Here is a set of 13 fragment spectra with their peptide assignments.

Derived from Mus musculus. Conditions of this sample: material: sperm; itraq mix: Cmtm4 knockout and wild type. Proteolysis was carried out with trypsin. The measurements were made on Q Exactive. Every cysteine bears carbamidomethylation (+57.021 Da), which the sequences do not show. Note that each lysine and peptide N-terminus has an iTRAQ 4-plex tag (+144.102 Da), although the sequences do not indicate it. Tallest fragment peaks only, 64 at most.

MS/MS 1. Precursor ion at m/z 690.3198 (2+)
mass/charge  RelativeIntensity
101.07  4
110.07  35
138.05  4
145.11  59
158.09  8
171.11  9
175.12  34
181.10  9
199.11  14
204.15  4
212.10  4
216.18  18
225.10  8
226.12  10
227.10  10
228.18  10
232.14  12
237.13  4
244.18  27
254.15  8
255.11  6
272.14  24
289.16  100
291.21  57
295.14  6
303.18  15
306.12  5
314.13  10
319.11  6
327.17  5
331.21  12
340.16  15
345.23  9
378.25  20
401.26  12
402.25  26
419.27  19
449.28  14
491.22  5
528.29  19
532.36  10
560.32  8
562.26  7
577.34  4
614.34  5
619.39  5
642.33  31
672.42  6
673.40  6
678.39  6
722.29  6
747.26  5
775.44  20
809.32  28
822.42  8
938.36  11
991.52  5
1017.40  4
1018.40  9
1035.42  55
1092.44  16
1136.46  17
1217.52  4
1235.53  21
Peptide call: VTPESCASDNR
Estimated probability: 0.99
Precursor mass error: -1.3 ppm
Intensity explained: 45%
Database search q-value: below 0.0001
Peak annotations:
- 175.12: y1
- 289.16: y2
- 491.22: y4
- 562.26: y5
- 722.29: y6
- 809.32: y7
- 938.36: y8
- 1035.42: y9
- 1136.46: y10
- 244.18: b1
- 345.23: b2
- 158.09: y1-NH3
- 272.14: y2-NH3
- 1017.40: y9-H2O
- 1018.40: y9-NH3
- 216.18: a1
- 314.13: int PES
- 319.11: int SCA
- 145.11: intact tag

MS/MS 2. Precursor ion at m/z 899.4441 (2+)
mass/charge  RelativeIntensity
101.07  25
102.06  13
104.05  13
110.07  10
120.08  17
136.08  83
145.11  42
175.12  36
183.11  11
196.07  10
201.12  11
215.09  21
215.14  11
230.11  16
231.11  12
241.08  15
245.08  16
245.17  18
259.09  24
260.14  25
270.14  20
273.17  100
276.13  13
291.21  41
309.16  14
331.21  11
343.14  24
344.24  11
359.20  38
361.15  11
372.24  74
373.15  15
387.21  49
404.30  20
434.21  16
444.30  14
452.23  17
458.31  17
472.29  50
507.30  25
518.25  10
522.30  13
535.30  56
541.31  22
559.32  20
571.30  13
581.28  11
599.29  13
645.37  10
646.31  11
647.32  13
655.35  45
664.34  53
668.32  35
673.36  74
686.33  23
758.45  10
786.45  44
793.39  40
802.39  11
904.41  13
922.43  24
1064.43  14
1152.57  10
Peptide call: GGQMQCEELVAYLR
Estimated probability: 0.90
Precursor mass error: +3.6 ppm
Intensity explained: 20%
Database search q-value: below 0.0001
Taxon: Mus musculus
Peak annotations:
- 175.12: y1
- 522.30: y4
- 1152.57: y9
- 387.21: b3
- 518.25: b4
- 646.31: b5
- 1064.43: b8
- 101.07: immonium Q
- 102.06: immonium E
- 104.05: immonium M
- 136.08: immonium Y
- 145.11: intact tag

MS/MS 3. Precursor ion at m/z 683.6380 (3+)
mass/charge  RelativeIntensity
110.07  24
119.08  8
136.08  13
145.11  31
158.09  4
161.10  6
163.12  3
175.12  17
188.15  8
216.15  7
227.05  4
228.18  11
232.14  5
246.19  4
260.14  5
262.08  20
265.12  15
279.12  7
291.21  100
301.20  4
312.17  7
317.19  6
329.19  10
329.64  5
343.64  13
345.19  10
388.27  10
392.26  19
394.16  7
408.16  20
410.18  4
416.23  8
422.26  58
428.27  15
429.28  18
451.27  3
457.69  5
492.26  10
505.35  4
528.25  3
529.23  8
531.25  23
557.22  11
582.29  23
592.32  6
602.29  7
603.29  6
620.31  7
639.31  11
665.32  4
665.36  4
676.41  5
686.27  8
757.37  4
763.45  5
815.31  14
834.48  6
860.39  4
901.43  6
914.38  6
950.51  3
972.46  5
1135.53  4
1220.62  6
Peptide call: DCHEEVYAGSHQYPGR
Estimated probability: 0.99
Precursor mass error: -0.3 ppm
Intensity explained: 35%
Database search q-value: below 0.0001
Taxon: Mus musculus
Peak annotations:
- 175.12: y1
- 232.14: y2
- 329.19: y3
- 492.26: y4
- 620.31: y5
- 757.37: y6
- 901.43: y8
- 972.46: y9
- 1135.53: y10
- 260.14: b1
- 557.22: b3
- 279.12: b3²⁺
- 686.27: b4
- 343.64: b4²⁺
- 815.31: b5
- 408.16: b5²⁺
- 914.38: b6
- 457.69: b6²⁺
- 158.09: y1-NH3
- 312.17: y3-NH3
- 603.29: y5-NH3
- 529.23: a3
- 410.18: int GSHQ
- 110.07: immonium H
- 136.08: immonium Y
- 145.11: intact tag

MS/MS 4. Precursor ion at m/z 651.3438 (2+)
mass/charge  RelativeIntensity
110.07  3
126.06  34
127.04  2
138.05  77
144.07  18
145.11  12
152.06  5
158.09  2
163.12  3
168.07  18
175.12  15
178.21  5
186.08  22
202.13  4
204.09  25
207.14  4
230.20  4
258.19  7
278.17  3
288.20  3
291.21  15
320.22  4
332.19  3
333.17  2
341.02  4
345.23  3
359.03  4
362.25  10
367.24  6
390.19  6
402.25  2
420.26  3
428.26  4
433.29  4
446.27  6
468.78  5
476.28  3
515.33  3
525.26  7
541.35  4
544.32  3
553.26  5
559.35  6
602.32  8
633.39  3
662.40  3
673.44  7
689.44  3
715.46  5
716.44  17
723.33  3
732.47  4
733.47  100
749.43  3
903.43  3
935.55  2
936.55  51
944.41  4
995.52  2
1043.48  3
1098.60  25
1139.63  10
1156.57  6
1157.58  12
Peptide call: GMGYSTQAAK
Estimated probability: 0.90
Precursor mass error: +3.2 ppm
Intensity explained: 12%
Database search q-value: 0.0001
Taxon: Mus musculus
Peak annotations:
- 291.21: y1
- 362.25: y2
- 433.29: y3
- 662.40: y5
- 749.43: y6
- 202.13: b1
- 333.17: b2
- 390.19: b3
- 553.26: b4
- 345.23: y2-NH3
- 544.32: y4-NH3
- 723.33: b6-H2O
- 525.26: a4
- 145.11: intact tag

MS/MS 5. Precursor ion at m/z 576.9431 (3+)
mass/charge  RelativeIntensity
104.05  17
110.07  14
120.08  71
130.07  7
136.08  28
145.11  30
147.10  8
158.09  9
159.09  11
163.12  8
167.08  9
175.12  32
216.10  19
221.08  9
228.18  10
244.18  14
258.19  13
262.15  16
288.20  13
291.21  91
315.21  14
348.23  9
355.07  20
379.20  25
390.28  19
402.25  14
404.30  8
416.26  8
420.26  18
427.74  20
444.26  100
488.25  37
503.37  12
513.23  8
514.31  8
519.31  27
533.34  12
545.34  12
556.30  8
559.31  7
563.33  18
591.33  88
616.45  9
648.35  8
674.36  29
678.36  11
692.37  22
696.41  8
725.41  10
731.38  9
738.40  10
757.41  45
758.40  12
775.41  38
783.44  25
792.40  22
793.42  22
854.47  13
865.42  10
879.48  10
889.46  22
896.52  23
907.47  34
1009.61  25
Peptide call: LADFFTNCQPESR
Estimated probability: 0.99
Precursor mass error: +0.9 ppm
Intensity explained: 32%
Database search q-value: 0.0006
Taxon: Mus musculus
Peak annotations:
- 175.12: y1
- 262.15: y2
- 488.25: y4
- 258.19: b1
- 444.26: b3
- 591.33: b4
- 738.40: b5
- 158.09: y1-NH3
- 416.26: a3
- 563.33: a4
- 120.08: immonium F
- 145.11: intact tag

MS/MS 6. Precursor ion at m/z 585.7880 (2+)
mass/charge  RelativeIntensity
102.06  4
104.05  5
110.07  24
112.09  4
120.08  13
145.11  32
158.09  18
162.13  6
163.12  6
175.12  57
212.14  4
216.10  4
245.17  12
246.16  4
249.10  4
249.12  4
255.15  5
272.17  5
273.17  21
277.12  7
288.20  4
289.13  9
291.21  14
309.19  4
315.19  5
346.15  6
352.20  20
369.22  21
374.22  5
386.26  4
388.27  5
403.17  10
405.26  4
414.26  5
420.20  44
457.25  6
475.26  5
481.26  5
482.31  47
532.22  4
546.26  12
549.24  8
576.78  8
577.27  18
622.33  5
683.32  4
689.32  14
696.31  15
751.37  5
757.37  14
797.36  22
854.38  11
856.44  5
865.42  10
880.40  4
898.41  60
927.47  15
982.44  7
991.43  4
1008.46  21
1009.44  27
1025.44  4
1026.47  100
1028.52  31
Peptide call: QTTFEGGMR
Estimated probability: 0.99
Precursor mass error: -0.6 ppm
Intensity explained: 47%
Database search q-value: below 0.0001
Taxon: Mus musculus
Peak annotations:
- 175.12: y1
- 420.20: y4
- 549.24: y5
- 696.31: y6
- 797.36: y7
- 898.41: y8
- 273.17: b1
- 374.22: b2
- 475.26: b3
- 622.33: b4
- 751.37: b5
- 865.42: b7
- 158.09: y1-NH3
- 289.13: y2-NH3
- 346.15: y3-NH3
- 403.17: y4-NH3
- 532.22: y5-NH3
- 880.40: y8-H2O
- 457.25: b3-H2O
- 245.17: a1
- 576.78: parent-H2O²⁺
- 577.27: parent-NH3²⁺
- 249.12: int TF
- 277.12: int FE
- 102.06: immonium E
- 104.05: immonium M
- 112.09: immonium R-NH3
- 120.08: immonium F
- 145.11: intact tag

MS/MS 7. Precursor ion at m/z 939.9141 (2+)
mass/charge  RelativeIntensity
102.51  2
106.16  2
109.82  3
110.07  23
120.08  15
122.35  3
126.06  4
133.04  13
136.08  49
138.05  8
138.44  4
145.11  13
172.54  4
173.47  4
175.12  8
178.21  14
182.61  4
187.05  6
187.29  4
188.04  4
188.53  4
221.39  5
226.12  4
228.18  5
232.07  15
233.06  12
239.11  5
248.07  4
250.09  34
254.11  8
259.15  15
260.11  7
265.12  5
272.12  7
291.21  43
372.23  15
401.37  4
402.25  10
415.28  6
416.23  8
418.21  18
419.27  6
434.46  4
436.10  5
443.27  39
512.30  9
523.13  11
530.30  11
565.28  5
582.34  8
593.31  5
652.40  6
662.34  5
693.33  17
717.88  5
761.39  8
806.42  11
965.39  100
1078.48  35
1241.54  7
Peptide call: NLASCCDLYTSTVCA
Estimated probability: 0.99
Precursor mass error: +3.0 ppm
Intensity explained: 55%
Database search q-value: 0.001
Peak annotations:
- 250.09: y2
- 259.15: b1
- 372.23: b2
- 443.27: b3
- 530.30: b4
- 965.39: b7
- 1078.48: b8
- 1241.54: b9
- 232.07: y2-H2O
- 512.30: b4-H2O
- 415.28: a3
- 248.07: int SC
- 260.11: int VC
- 265.12: int YT
- 436.10: int CCD
- 523.13: int SCCD
- 133.04: immonium C(cam)
- 136.08: immonium Y
- 145.11: intact tag

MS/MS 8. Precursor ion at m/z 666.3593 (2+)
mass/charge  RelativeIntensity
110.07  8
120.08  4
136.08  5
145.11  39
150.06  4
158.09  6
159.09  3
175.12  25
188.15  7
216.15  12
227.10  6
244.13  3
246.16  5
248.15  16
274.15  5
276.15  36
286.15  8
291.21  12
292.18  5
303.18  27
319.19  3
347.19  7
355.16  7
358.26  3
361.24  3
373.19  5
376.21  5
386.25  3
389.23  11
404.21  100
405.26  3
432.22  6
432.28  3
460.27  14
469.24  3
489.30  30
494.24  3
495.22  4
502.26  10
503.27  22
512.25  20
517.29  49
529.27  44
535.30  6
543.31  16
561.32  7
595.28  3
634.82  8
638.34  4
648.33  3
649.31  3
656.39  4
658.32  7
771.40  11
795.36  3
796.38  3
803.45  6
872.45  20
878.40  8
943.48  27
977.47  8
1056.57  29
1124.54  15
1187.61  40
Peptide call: MLATLEPEQR
Estimated probability: 0.99
Precursor mass error: +0.3 ppm
Intensity explained: 48%
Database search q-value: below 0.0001
Taxon: Mus musculus
Peak annotations:
- 175.12: y1
- 303.18: y2
- 432.22: y3
- 529.27: y4
- 658.32: y5
- 771.40: y6
- 872.45: y7
- 943.48: y8
- 1056.57: y9
- 276.15: b1
- 389.23: b2
- 460.27: b3
- 561.32: b4
- 803.45: b6
- 158.09: y1-NH3
- 286.15: y2-NH3
- 512.25: y4-NH3
- 543.31: b4-H2O
- 656.39: b5-H2O
- 248.15: a1
- 361.24: a2
- 432.28: a3
- 227.10: int EP
- 355.16: int PEQ
- 145.11: intact tag

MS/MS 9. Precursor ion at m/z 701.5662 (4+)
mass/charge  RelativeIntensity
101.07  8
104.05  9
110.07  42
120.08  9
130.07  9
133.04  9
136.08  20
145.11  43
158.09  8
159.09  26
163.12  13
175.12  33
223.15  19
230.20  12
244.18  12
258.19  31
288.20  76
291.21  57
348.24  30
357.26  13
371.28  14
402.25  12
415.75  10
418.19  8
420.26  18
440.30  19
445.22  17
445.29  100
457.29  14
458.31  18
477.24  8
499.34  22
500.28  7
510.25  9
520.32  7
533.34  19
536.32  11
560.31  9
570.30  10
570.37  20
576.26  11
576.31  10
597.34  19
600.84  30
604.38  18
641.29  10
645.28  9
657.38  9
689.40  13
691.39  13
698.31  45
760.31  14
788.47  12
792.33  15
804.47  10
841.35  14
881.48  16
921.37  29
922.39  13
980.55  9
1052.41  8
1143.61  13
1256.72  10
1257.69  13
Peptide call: LAQCQVYDMRPEMDSHGMFGMR
Estimated probability: 0.90
Precursor mass error: +2.4 ppm
Intensity explained: 27%
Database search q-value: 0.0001
Taxon: Mus musculus
Peak annotations:
- 175.12: y1
- 510.25: y4
- 641.29: y5
- 698.31: y6
- 418.19: y7²⁺
- 841.35: y14²⁺
- 258.19: b1
- 457.29: b3
- 158.09: y1-NH3
- 230.20: a1
- 101.07: immonium Q
- 104.05: immonium M
- 110.07: immonium H
- 120.08: immonium F
- 133.04: immonium C(cam)
- 136.08: immonium Y
- 145.11: intact tag

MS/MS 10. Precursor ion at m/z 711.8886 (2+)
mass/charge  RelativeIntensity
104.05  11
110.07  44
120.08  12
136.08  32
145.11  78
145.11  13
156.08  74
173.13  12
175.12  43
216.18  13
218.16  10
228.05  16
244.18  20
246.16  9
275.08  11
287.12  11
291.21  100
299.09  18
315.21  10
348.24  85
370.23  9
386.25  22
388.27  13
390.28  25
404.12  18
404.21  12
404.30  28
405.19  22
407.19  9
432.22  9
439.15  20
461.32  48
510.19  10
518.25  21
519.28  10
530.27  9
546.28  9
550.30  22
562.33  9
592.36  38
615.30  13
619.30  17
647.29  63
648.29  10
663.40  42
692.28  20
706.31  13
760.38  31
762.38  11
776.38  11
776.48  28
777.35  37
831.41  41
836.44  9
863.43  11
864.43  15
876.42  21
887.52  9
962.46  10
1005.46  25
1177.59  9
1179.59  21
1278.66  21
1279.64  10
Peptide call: VCNELAMLGK
Estimated probability: 0.99
Precursor mass error: +0.9 ppm
Intensity explained: 48%
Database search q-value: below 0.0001
Taxon: Mus musculus
Peak annotations:
- 291.21: y1
- 348.24: y2
- 461.32: y3
- 592.36: y4
- 663.40: y5
- 776.48: y6
- 1179.59: y9
- 244.18: b1
- 404.21: b2
- 518.25: b3
- 647.29: b4
- 760.38: b5
- 831.41: b6
- 962.46: b7
- 887.52: y7-H2O
- 216.18: a1
- 619.30: a4
- 404.12: int CNE
- 104.05: immonium M
- 145.11: intact tag

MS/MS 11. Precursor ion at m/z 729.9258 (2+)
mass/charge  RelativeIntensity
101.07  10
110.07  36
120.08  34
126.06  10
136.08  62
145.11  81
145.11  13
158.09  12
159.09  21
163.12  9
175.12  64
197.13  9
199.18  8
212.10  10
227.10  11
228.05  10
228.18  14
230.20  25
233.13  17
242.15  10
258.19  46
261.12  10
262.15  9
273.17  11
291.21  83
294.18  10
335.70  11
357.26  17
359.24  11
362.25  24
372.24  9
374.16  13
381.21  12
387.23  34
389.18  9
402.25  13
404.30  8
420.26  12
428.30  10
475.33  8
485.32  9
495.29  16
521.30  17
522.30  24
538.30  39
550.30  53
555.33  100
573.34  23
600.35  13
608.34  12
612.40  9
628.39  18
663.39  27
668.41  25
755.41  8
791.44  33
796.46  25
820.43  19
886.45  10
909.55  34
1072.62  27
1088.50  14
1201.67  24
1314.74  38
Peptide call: LEYLQIPPVSR
Estimated probability: 0.99
Precursor mass error: +0.4 ppm
Intensity explained: 56%
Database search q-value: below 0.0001
Taxon: Mus musculus
Peak annotations:
- 175.12: y1
- 262.15: y2
- 555.33: y5
- 668.41: y6
- 796.46: y7
- 909.55: y8
- 1072.62: y9
- 1201.67: y10
- 258.19: b1
- 387.23: b2
- 550.30: b3
- 663.39: b4
- 791.44: b5
- 158.09: y1-NH3
- 538.30: y5-NH3
- 230.20: a1
- 359.24: a2
- 522.30: a3
- 197.13: int PV
- 242.15: int LQ
- 294.18: int PPV
- 381.21: int PPVS
- 101.07: immonium Q
- 136.08: immonium Y
- 145.11: intact tag

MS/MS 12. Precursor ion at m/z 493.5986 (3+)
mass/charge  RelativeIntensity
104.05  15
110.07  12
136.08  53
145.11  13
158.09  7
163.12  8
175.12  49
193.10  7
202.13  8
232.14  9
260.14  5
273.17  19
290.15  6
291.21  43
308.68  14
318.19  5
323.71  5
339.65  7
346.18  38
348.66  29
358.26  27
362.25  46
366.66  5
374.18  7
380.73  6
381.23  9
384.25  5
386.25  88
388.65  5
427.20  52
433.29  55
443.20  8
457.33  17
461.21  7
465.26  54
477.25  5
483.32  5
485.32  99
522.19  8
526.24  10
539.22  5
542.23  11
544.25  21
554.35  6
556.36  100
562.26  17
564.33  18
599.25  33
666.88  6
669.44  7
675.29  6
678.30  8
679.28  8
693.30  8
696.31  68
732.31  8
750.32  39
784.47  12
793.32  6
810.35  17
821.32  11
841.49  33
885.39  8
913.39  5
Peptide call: GALVAINPGDHDR
Estimated probability: 0.99
Precursor mass error: -1.3 ppm
Intensity explained: 52%
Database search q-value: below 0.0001
Taxon: Mus musculus
Peak annotations:
- 175.12: y1
- 290.15: y2
- 427.20: y3
- 542.23: y4
- 599.25: y5
- 696.31: y6
- 348.66: y6²⁺
- 810.35: y7
- 202.13: b1
- 273.17: b2
- 386.25: b3
- 485.32: b4
- 556.36: b5
- 669.44: b6
- 158.09: y1-NH3
- 678.30: y6-H2O
- 679.28: y6-NH3
- 339.65: y6-H2O²⁺
- 793.32: y7-NH3
- 358.26: a3
- 457.33: a4
- 522.19: int PGDHD
- 110.07: immonium H
- 145.11: intact tag

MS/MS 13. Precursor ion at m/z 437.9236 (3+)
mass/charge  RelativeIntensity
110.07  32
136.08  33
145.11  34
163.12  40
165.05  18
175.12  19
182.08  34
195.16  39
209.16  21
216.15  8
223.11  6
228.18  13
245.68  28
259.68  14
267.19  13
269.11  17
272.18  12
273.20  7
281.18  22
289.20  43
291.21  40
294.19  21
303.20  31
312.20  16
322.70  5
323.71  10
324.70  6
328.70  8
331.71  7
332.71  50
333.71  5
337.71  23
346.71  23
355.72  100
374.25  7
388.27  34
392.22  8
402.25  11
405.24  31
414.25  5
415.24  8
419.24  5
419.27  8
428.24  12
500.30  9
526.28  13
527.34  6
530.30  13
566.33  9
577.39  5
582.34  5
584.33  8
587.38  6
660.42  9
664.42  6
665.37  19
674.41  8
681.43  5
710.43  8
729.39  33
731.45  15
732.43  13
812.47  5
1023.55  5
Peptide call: VQQMHRPK
Estimated probability: 0.90
Precursor mass error: +0.4 ppm
Intensity explained: 16%
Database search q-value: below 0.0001
Taxon: Mus musculus
Peak annotations:
- 291.21: y1
- 388.27: y2
- 681.43: y4
- 812.47: y5
- 500.30: b3
- 273.20: y1-H2O
- 527.34: y3-NH3
- 526.28: y7-NH3²⁺
- 110.07: immonium H
- 145.11: intact tag